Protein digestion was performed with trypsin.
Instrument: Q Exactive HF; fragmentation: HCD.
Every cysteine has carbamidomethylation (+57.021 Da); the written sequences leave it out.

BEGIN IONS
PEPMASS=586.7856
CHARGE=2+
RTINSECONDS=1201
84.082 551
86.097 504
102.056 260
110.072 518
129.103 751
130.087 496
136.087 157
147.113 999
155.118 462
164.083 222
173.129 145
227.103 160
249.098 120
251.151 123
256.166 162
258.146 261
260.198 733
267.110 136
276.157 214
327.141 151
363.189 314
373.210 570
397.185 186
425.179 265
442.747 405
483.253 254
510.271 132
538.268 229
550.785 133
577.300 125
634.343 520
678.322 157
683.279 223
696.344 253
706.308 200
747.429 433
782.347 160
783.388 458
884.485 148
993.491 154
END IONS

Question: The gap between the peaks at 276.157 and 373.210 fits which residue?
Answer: The residue matching the gap of 97.053 is proline (P), residue mass 97.053.

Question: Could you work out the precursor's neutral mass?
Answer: Neutral mass: 1171.557 Da; formula: (m/z − 1.00728) × 2.

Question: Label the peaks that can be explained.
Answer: y1+ +K (147.113); y2+ +E (276.157); y3+ +P (373.210); b1+ +[+26.0157]-H (164.083); y1-H2O+ (129.103); y1-NH3+ (130.087); y2-H2O+ (258.146); b6-H2O+ (683.279); b7-H2O+ (782.347); a1+ (136.087); imm(K-NH3) (84.082); imm(E) (102.056); imm(H) (110.072)

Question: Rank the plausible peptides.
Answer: [+26.0157]-HYEGSTVPEK
Chance of being right: 90%

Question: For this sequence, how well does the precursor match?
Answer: The error is +4.9 ppm, given a calculated m/z of 586.7828.

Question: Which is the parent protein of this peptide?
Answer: Haptoglobin (A0A452S2W8, Ursus americanus), residues 252 to 261 (other genes whose proteins hold it: 1).

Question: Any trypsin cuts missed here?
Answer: Zero missed sites.

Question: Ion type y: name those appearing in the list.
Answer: y1, y2 and y3.